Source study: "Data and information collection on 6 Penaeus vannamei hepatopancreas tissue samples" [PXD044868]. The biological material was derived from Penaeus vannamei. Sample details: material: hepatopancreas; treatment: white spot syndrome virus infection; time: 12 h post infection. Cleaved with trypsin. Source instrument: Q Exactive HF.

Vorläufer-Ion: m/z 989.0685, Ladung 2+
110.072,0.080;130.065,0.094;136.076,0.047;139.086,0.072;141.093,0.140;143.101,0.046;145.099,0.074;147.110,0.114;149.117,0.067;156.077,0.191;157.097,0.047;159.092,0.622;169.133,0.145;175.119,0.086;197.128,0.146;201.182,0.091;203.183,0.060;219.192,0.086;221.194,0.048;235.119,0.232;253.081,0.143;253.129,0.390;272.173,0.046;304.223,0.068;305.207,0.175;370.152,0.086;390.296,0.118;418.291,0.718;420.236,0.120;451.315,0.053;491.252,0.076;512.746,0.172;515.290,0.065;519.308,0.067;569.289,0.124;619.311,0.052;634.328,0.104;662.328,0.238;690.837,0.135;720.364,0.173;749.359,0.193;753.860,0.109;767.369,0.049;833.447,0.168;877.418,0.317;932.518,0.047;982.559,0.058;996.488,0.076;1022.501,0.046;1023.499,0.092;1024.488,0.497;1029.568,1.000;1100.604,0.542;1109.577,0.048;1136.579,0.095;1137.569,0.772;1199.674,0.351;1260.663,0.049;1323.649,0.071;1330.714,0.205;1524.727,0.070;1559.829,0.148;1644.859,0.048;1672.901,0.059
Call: (itraq8)-IWIYDVGEQLALPR
Certainty: probable, 90%
Mods: an iTRAQ 8-plex tag on the N-terminus | Formula: C86[13C]7H145N22[15N]O24 | Precursor mass error: +9.4 ppm | Bond coverage: 5 of 13 | Precursor neutral mass: 1976.122 Da | Order not shown by the fragments: W2-I3, Y4-D5, V6-L12
Peak labels: 175.12 y1, 272.17 y2, 982.56 y9, 1260.66 y11, 1559.83 y13, 418.29 b1, 390.30 a1, 136.08 imm(Y), 159.09 imm(W)
Apparently also in the isolation window: (itraq8)-DVDDQFLWGSGLMVAPVITQGATSR, 3+, precursor 989.84. Ions: 519.31 b2, 720.36 y7, 749.36 b4, 833.45 y8, 877.42 b5, 932.52 y9, 1024.49 b6, 1029.57 y10, 1100.60 y11, 1137.57 b7, 1199.67 y12, 1323.65 b8, 1330.71 y13, 1524.73 b11